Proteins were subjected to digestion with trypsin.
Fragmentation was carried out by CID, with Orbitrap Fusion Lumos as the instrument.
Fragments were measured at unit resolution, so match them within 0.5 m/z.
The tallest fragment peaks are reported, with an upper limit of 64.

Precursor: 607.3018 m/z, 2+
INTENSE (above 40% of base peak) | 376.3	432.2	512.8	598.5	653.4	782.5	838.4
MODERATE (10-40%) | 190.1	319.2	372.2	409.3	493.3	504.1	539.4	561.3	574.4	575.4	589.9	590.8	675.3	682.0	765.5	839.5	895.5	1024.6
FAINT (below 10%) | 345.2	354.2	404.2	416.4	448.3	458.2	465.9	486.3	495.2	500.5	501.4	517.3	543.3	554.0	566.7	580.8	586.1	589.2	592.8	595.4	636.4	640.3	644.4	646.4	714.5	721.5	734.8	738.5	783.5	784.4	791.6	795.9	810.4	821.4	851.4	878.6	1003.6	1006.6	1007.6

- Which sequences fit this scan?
  [Acetyl]-M[Oxidation]ELENYK[TMT6plex]
Certainty: 0.99
Competing matches: none

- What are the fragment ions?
  y1+: 376.3
b6+: 838.4
y3+: 653.4
y4+: 782.5
precursor-H2O++: 598.5
b3+: 432.2
y6++: 512.8
y2+: 539.4
b4+: 561.3
b6+ M+1: 839.5
b2+: 319.2
y6+: 1024.6
y4-NH3+: 765.5
y5+: 895.5
b5+: 675.3
b1+: 190.1
y3-NH3+: 636.4
y6-NH3+: 1007.6
a3+: 404.2
b4-H2O+: 543.3
y5-NH3+: 878.6
y5++: 448.3
y4+ M+1: 783.5
a6+: 810.4
b6-NH3+: 821.4
y6-H2O+: 1006.6

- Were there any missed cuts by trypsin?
  No.